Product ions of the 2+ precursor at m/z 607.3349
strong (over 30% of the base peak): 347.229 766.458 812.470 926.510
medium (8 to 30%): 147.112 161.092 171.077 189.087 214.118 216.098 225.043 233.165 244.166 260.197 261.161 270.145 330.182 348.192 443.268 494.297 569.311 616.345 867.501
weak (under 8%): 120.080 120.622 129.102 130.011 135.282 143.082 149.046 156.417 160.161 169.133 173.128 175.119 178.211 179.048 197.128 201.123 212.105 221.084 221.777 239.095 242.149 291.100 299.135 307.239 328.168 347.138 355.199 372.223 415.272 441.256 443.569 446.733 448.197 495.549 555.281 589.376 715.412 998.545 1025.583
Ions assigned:
* 129.102 = y1-H2O+
* 147.112 = y1+
* 161.092 = a2+
* 169.133 = int. PV-CO
* 171.077 = b2-H2O+
* 173.128 = int. TV-CO
* 189.087 = b2+
* 197.128 = int. PV
* 201.123 = int. TV
* 212.105 = int. NP
* 214.118 = int. VN
* 242.149 = int. LQ
* 244.166 = y2+
* 270.145 = b3-H2O+
* 328.168 = int. PVM
* 355.199 = y3-NH3+
* 372.223 = y3+
* 569.311 = int. PVMLQ
* 616.345 = y5+
* 715.412 = y6+
* 812.470 = y7+
* 926.510 = y8+
* 1025.583 = y9+
First choice: STVNPVMLQPK
Match probability: 99%
Modified residues: none; Molecular formula: C53H92N14O16S; Matched intensity: 50%; Bond coverage: 8 of 10; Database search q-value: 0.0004

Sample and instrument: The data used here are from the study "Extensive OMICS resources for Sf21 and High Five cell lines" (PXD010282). The study's record names Spodoptera frugiperda and Trichoplusia ni. Experimental condition: strain: High Five; material: cells; extract: tryptic peptides, high pH reversed-phase prefractionated; method: MaxQuant Andromeda peak list, HCD FTMS. The sample was digested using trypsin. Peaks come from MaxQuant's processed lists, in which most multiply charged fragments are given as 1+.